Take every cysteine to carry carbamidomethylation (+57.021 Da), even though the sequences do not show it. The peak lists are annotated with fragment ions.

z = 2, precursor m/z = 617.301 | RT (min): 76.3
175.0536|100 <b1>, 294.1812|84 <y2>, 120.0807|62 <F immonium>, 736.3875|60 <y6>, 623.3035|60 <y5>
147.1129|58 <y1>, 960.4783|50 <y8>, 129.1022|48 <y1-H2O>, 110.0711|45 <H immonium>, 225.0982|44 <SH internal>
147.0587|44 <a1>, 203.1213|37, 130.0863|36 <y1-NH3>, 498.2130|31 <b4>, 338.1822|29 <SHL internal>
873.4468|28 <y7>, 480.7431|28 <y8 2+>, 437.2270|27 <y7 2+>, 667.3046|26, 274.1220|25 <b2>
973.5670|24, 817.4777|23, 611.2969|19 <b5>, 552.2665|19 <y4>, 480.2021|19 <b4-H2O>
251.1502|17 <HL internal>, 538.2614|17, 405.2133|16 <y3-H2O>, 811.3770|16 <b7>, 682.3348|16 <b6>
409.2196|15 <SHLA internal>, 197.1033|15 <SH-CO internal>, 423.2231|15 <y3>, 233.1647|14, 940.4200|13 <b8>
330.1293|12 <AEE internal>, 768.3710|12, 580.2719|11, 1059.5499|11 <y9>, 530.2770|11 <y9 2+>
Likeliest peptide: (carb)-MVSHLAEEFK (prob. 99%)
Molecular formula: C54H84N14O17S; Intensity explained: 87%; Measured neutral mass: 1232.587 Da

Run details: Taxonomy: Homo sapiens. The sample: clinical group: histologically normal; time: adult; material: testis; extract: basic reversed-phase peptide fractionation; method: basic reversed-phase fractionation, LTQ Orbitrap Elite; fraction: 10. Proteins were proteolysed with trypsin. MS/MS fragmentation: HCD.